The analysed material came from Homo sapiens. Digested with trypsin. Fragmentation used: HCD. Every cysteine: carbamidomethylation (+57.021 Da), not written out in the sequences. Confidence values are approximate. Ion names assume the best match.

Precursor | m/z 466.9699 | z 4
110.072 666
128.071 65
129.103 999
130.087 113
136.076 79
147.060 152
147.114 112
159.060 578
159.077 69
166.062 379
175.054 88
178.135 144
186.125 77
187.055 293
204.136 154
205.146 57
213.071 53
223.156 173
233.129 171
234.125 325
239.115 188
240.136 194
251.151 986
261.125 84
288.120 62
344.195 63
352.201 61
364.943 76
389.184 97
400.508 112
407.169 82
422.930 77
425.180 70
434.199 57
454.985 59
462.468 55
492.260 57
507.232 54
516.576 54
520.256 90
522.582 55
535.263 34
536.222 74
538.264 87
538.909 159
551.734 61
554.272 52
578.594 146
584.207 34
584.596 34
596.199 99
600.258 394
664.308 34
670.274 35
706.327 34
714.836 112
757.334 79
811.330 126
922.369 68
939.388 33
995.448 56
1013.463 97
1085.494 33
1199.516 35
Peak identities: 147.114 -> y1 +K | 939.388 -> y7 | 551.734 -> y8 2+ +Y | 1199.516 -> y9 +P | 600.258 -> y9 2+ | 400.508 -> y9 3+ | 664.308 -> y10 2+ +K | 757.334 -> y12 2+ +GE | 538.909 -> y13 3+ +T | 584.596 -> y14 3+ +H | 251.151 -> b2 +IH | 352.201 -> b3 +T | 538.264 -> b5 +GE | 129.103 -> y1-H2O | 130.087 -> y1-NH3 | 922.369 -> y7-NH3 | 520.256 -> b5-H2O | 223.156 -> a2 | 462.468 -> prec-H2O 4+ | 288.120 -> int(TGE) | 110.072 -> imm. H | 136.076 -> imm. Y
Proposed peptides:
#1 IHTGEKPYECKQCSK 90%
Modified residues: only the fixed ones
Formula: C78H125N23O26S2
Precursor mass error: -5.5 ppm
Explained intensity: 48%
Cleavages seen: 8 of 14
Organism: Homo sapiens
Observed mass: 1863.850 Da
Order not fixed by the main ion series: G4-E5, E9-S14